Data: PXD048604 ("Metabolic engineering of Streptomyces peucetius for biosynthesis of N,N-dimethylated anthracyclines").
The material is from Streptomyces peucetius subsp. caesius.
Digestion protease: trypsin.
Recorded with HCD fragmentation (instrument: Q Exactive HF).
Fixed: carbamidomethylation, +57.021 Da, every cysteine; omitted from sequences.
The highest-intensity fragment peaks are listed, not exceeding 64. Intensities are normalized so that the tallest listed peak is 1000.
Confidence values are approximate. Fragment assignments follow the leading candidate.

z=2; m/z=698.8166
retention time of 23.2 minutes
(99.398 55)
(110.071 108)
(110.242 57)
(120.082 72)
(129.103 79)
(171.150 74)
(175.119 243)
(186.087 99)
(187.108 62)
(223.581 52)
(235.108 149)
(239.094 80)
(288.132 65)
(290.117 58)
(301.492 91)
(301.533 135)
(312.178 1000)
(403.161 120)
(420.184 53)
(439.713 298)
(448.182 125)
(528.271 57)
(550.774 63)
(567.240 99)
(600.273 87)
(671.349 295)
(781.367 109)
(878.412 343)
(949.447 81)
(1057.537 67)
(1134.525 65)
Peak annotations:
110.071	imm H
120.082	imm F
175.119	y1
186.087	int GGA
235.108	a2
312.178	y2
439.713	y8++
448.182	b5
567.240	int PPAGEN[Deamidated]
781.367	y7
878.412	y8
949.447	y9
1134.525	y12
Best candidate: DFGGAAPPAGEN[Deamidated]HR
Conf.: highly likely
Chemical formula: C59H85N19O21
Intensity explained: 64%
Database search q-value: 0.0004
Observed mass: 1395.619 Da
Residues whose order the peaks leave open: D1-F2, G3-A5, P8-N12